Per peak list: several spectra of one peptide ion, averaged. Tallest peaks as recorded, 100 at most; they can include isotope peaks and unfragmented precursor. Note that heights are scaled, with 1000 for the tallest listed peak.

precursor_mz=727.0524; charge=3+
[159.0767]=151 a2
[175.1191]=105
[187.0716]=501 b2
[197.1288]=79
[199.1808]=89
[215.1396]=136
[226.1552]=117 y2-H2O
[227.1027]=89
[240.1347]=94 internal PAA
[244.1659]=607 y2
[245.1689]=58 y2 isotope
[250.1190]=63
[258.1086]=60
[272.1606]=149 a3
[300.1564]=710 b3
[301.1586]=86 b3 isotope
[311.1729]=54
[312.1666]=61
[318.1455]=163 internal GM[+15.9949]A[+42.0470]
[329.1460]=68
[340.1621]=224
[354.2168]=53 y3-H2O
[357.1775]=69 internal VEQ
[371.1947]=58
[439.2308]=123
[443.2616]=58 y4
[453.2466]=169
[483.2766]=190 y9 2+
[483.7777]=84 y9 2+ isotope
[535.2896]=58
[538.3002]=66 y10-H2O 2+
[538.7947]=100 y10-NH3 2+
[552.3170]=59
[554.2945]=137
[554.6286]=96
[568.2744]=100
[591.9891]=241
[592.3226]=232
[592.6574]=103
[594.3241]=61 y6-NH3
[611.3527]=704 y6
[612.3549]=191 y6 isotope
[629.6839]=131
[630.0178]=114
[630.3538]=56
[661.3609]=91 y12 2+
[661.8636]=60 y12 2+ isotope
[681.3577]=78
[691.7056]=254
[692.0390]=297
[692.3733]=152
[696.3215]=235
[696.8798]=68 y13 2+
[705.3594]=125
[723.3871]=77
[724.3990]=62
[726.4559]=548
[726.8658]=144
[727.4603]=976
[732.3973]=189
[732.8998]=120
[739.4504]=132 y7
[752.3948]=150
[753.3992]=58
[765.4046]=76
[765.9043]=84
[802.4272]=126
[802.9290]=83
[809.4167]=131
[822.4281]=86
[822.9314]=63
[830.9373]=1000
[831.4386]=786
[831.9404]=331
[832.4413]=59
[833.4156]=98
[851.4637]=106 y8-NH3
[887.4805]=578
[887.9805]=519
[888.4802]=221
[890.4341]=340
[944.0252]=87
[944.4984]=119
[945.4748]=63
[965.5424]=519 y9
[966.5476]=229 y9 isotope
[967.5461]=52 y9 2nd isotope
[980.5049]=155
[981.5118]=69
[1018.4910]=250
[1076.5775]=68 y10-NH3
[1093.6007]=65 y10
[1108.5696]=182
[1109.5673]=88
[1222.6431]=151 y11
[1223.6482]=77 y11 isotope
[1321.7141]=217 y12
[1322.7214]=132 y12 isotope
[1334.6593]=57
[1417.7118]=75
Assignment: GEILGGM[+15.9949]A[+42.0470]AVEQPEKPAAQPK
Conf.: secure, 99%
Modifications: oxidation on M7 and trimethylation on A8
Formula: C95H159N25O31S
Share of listed intensity explained: 34%
Cleavages seen: 11 of 20
From protein: Small ribosomal subunit protein uS3 (rpsC, P0A7V3)
Location: 205-225
Residues the ladder does not order: G1-E2, L4-A8, P13-E14, P16-A17, A18-Q19, P20-K21

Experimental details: The analysed material came from Escherichia coli. Ions fragmented via HCD.